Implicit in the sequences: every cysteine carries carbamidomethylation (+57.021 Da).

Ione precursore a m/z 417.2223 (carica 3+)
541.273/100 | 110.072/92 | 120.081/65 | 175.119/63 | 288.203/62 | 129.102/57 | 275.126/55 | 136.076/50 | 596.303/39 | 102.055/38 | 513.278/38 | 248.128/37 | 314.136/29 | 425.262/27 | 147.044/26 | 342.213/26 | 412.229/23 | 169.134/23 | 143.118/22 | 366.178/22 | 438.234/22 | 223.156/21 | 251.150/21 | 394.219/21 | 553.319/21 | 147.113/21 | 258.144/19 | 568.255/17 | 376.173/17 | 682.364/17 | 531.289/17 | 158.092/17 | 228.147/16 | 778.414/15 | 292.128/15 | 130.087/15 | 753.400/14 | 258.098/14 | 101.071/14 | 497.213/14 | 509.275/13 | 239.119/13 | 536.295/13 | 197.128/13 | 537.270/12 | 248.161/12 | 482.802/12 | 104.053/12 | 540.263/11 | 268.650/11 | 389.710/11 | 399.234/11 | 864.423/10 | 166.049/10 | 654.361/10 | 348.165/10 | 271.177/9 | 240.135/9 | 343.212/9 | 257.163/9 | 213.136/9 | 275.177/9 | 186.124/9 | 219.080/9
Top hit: RAPSELSAYQK
Confidence in the match: 99%
Close rivals: nothing close
PTMs: none; Precursor mass error: -0.9 ppm; Explained intensity: 36%; Bond coverage: 7 of 10; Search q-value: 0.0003; Source protein: Proteasome subunit alpha type (DPMN_044911, A0A9D4HZ59); Residues: 51-61; Order not fixed by the main ion series: R1-A2, P3-S4, Y9-Q10
What each peak is:
m/z 541.273: b5
m/z 129.102: y1-H2O
m/z 136.076: imm. Y
m/z 596.303: y5
m/z 102.055: imm. E
m/z 513.278: a5
m/z 314.136: internal-PSE
m/z 412.229: b4
m/z 438.234: y3
m/z 394.219: b4-H2O
m/z 147.113: y1
m/z 258.144: y2-NH3
m/z 228.147: b2
m/z 130.087: y1-NH3
m/z 101.071: imm. Q
m/z 509.275: y4
m/z 654.361: b6
m/z 257.163: y2-H2O
Likely interfering peptide: HLDMAEQHLR [z=3] - y1 175.119, b2 251.150, y2 288.203, b3 366.178, y3 425.262, y4 553.319, b5 568.255, y5 682.364, y6 753.400

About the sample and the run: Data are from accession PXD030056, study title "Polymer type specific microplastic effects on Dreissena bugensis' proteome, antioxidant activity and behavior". The material is from Dreissena rostriformis bugensis. Proteolysis was carried out with trypsin. Data acquired on Q Exactive HF-X.